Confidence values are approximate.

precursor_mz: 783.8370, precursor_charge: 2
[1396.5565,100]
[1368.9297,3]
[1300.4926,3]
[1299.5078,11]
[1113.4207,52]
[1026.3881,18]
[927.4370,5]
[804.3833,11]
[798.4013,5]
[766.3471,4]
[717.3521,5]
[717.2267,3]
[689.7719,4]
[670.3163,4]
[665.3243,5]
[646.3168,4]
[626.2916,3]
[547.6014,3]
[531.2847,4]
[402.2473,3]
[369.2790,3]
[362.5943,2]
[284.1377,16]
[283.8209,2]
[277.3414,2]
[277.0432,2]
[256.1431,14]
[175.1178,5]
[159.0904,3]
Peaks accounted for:
1396.5565	y11
1113.4207	y9
1026.3881	y8
284.1377	int. PW
256.1431	int. PW-CO
804.3833	y7
1299.5078	y10
175.1178	y1
717.3521	y6
689.7719	y11-H2O^2
646.3168	y5
531.2847	y4
402.2473	y3
159.0904	imm(W)
Top candidate: GLPWSC(cys)SADEVQR
How sure: probable, 90%
Chemical formula: C64H99N19O23S2
Monoisotopic mass: 1565.6603 Da
Error: -0.5 ppm
Intensity explained: 83%
Bond coverage: 10 of 12
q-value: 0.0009
Source protein: Heterogeneous nuclear ribonucleoprotein H (HNRNPH1, P31943)
Location: 17-29
Neutral mass: 1565.659 Da

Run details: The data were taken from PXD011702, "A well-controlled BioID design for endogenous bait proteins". The sample derives from Homo sapiens. Sample details: strain: HCT116; material: cells; treatment: doxorubicin and biotin; dose: doxorubicin 1 µM; biotin 50 µM; time: 24 h; medium: McCoy's 5A with dialyzed FBS; extract: streptavidin enrichment of biotinylated proteins. Protein cleavage by trypsin. Acquisition instrument: Q Exactive. Processing: isotope clusters collapsed and converted to charge 1; other peaks left as measured.